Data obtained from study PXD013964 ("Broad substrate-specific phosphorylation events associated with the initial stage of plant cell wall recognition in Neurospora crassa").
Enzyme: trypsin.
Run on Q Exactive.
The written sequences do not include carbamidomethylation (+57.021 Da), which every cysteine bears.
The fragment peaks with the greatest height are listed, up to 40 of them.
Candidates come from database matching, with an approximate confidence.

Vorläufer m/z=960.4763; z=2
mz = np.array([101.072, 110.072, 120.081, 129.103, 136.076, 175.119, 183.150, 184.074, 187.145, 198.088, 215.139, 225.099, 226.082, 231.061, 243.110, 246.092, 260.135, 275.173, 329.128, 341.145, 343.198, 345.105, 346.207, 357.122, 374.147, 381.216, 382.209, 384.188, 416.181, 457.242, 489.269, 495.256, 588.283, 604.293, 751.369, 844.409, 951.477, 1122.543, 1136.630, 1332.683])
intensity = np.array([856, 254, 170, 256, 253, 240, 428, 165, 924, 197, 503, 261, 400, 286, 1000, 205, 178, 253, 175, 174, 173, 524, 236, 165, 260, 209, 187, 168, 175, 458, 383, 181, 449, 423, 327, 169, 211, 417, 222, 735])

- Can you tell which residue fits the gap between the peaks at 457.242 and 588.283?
  Here the gap is 131.041, a match for methionine (M) with its residue mass of 131.040.

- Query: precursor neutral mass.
  The value is 1918.938 Da, the product of (m/z − 1.00728) and 2.

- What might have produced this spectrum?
    TLQNMPIGNSLFDE[Methyl]AGAK	0.90

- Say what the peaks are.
    243.11 internal QN
  187.15 a2
  101.07 Q immonium
  1332.68 y13
  215.14 b2
  457.24 b4
  588.28 b5
  604.29 y6
  1122.54 y11
  489.27 y5
  751.37 y7
  374.15 internal QNM
  129.10 y1-H2O
  275.17 y3
  346.21 y4
  951.48 y9
  246.09 internal NM
  382.21 internal PIGN
  343.20 b3
  120.08 F immonium
  844.41 y16-H2O++